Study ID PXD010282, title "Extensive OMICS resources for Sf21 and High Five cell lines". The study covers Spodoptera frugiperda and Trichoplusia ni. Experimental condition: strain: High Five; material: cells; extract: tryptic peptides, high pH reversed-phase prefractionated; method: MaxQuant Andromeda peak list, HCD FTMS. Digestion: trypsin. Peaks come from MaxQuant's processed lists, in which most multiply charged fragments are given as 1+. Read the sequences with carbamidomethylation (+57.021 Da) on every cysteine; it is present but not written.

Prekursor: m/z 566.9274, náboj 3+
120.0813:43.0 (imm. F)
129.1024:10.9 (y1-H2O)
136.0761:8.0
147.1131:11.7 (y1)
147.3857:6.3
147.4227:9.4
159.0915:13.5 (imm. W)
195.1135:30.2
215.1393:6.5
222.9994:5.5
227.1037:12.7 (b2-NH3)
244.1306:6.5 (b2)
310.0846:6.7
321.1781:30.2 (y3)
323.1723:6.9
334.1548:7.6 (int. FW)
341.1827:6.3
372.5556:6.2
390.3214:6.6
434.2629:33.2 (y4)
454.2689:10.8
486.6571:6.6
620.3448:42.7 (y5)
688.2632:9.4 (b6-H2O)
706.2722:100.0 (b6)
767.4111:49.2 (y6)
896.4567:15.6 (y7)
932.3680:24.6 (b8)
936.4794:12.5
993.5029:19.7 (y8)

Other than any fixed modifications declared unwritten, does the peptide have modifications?
No, none to report.

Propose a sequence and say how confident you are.
1. KDMESDPEFWLSSK, very strong

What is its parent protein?
Protein penguin (LOC113492123, A0A7E5VAD4, Trichoplusia ni), residues 495 to 508.